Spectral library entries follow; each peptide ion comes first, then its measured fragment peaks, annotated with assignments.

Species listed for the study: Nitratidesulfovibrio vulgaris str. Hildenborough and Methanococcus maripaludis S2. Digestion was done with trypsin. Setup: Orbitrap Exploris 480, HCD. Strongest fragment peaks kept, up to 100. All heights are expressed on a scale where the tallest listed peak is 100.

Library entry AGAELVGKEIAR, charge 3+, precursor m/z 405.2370
[101.071, 23%] <a2>; [102.055, 7%] <imm. E>; [104.053, 7%];
[110.072, 7%]; [115.087, 6%]; [120.081, 5%];
[129.066, 41%] <b2>; [129.103, 19%]; [130.087, 4%];
[136.076, 24%]; [147.113, 8%]; [155.082, 6%];
[158.093, 2%] <y1-NH3>; [159.113, 2%]; [173.093, 7%] <internal AE-CO>;
[175.120, 14%] <y1>; [185.166, 6%] <internal LV-CO>; [186.124, 6%] <internal GK>;
[197.129, 3%]; [200.104, 5%] <b3>; [201.088, 14%] <internal AE>;
[213.161, 2%] <internal LV>; [215.140, 6%] <internal EL-CO>; [243.134, 7%] <internal EL>;
[246.156, 5%] <y2>; [249.161, 15%]; [256.077, 3%];
[258.110, 29%] <internal GAE>; [260.198, 6%]; [267.112, 2%];
[274.109, 2%]; [275.636, 7%]; [276.169, 2%];
[277.157, 3%]; [289.164, 3%]; [294.151, 3%];
[294.645, 2%]; [303.157, 19%]; [308.695, 3%] <y5^2>;
[314.172, 8%] <internal AEL>; [317.155, 1%]; [317.220, 3%];
[324.167, 2%]; [326.173, 2%]; [327.162, 2%];
[329.147, 2%] <b4>; [337.205, 9%] <y6^2>; [343.199, 5%];
[346.153, 6%]; [353.184, 1%]; [357.177, 2%];
[359.180, 3%]; [359.242, 8%] <y3>; [362.184, 3%];
[364.163, 3%]; [368.218, 3%]; [371.193, 16%] <internal GAEL>;
[386.739, 21%] <y7^2>; [387.190, 3%]; [387.247, 8%];
[388.231, 4%]; [396.216, 2%]; [414.238, 1%] <internal VGKE>;
[418.269, 2%]; [425.236, 3%]; [442.265, 2%] <internal KEIA>;
[443.282, 27%] <y8^2>; [446.264, 1%]; [453.211, 6%];
[463.235, 2%]; [470.270, 5%] <y4-H2O>; [485.287, 3%];
[487.293, 2%]; [488.285, 22%] <y4>; [491.225, 7%];
[498.797, 13%] <y9-H2O^2>; [507.802, 20%] <y9^2>; [515.267, 2%];
[525.310, 2%]; [533.285, 50%]; [543.323, 23%] <y10^2>;
[550.265, 12%]; [557.283, 2%]; [562.826, 4%] <y11-H2O^2>;
[571.832, 61%] <y11^2>; [574.332, 2%]; [593.308, 1%];
[598.366, 4%] <y5-H2O>; [601.347, 2%]; [616.379, 10%] <y5>;
[625.334, 1%]; [646.378, 10%]; [647.389, 2%];
[656.379, 2%] <y6-NH3>; [673.402, 100%] <y6>; [675.399, 2%];
[755.435, 1%]; [772.471, 53%] <y7>; [885.556, 18%] <y8>;
[1014.605, 3%] <y9>
Confidence: firm, 99%